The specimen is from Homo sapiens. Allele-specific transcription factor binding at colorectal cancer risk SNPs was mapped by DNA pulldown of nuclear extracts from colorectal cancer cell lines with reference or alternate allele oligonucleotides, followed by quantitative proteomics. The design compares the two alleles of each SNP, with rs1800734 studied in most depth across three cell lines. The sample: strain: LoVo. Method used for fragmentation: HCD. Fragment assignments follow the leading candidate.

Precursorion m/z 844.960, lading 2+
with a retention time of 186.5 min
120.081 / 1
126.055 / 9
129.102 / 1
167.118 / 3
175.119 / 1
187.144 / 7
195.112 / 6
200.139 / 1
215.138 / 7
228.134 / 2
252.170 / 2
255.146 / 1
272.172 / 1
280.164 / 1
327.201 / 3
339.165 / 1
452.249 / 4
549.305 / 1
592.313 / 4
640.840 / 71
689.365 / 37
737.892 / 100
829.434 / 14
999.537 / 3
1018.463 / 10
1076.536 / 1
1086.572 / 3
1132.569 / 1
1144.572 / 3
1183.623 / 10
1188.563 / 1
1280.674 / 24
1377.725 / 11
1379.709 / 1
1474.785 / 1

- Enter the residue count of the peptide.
  Residues: 16.

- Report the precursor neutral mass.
  Subtract 1.00728 from the m/z and multiply the result by 2: 1687.905 Da.

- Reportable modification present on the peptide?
  No, none to report.

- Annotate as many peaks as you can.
  175.12: y1+ +R
272.17: y2+ +P
829.43: y7+
999.54: y9+ +GL
1086.57: y10+ +S
1183.62: y11+ +P
592.31: y11++
1280.67: y12+ +P
640.84: y12++
1377.73: y13+ +P
689.37: y13++
1474.79: y14+ +P
737.89: y14++
215.14: b2+ +TL
255.15: y2-NH3+
187.14: a2+
167.12: int. PP-CO
195.11: int. PP
339.17: int. PPSG
452.25: int. PPSGL
549.31: int. PPPSGL
120.08: imm(F)

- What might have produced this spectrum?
  TLPPPPSGLPFNAQPR [99%]

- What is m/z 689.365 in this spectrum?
  The ion observed at m/z 689.365 is y13++. It represents the last 13 residues (PPPSGLPFNAQPR), charge 2+.

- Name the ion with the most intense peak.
  The peak at m/z 737.892 is the ion y14++, which here means the last 14 residues (PPPPSGLPFNAQPR), charge 2+.